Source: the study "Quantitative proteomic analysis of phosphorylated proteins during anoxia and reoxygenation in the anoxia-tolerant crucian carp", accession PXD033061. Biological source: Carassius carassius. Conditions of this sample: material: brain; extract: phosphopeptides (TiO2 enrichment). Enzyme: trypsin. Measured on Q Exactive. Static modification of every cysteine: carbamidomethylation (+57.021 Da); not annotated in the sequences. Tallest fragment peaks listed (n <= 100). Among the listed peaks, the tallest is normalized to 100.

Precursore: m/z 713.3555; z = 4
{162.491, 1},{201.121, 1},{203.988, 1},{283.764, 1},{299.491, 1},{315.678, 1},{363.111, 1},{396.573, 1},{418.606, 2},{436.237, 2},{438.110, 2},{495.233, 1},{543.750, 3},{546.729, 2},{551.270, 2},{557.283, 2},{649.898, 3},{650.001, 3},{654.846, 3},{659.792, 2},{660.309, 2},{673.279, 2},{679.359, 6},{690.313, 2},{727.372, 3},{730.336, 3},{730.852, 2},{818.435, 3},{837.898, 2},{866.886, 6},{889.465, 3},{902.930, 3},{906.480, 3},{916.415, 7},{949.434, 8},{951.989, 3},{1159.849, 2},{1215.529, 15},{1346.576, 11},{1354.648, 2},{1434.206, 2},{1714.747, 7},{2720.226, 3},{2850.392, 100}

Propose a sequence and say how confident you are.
{"TREGNDLYHEMIESGVINLKDTTSK": "secure"}

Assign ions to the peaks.
436.24 [y4]; 551.27 [y5]; 679.36 [y6]; 906.48 [y8]; 818.44 [y15++]; 673.28 [b6]; 949.43 [b8]; 543.75 [b9++]; 1215.53 [b10]; 1346.58 [b11]; 730.34 [b12++]; 866.89 [b15++]; 916.42 [b16++]; 889.47 [y8-NH3]; 1714.75 [b15-H2O]; 2850.39 [prec]

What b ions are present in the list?
b6, b8, b9, b10, b11, b12, b15 and b16.

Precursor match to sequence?
Theory gives m/z 713.3539; the error is then +2.2 ppm.